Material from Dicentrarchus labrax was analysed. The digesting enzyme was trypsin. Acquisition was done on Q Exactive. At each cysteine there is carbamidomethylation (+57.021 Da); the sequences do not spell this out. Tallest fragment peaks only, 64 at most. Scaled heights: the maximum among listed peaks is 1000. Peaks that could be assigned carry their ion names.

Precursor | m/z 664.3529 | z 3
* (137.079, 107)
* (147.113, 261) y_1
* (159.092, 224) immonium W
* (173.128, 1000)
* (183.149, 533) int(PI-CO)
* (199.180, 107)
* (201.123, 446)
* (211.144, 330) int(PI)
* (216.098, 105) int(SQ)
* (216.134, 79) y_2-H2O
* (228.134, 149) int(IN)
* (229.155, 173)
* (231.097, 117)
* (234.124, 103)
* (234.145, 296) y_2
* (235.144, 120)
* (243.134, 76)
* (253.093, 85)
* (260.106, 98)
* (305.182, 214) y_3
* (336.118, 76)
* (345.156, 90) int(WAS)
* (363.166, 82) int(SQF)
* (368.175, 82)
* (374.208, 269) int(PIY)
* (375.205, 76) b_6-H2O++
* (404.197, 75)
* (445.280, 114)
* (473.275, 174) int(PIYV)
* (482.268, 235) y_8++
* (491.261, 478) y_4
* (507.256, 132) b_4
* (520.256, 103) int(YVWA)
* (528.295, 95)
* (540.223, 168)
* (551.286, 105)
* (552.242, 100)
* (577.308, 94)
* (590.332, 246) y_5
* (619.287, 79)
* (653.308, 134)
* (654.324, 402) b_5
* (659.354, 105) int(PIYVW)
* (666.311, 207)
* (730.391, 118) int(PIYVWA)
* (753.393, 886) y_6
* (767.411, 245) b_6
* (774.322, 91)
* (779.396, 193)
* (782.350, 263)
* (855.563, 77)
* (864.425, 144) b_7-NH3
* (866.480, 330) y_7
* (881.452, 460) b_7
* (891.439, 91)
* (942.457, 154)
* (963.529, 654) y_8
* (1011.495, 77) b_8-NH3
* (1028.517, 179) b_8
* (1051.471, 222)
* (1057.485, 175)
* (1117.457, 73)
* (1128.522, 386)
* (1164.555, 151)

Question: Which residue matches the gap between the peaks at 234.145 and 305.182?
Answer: They sit 71.037 apart, and that matches alanine (A) (residue mass 71.037).

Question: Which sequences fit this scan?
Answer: KYSQFINFPIYVWASK [0.99]

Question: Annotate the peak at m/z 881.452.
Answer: It is b_7 at m/z 881.452: the first 7 residues (KYSQFIN), charge 1+.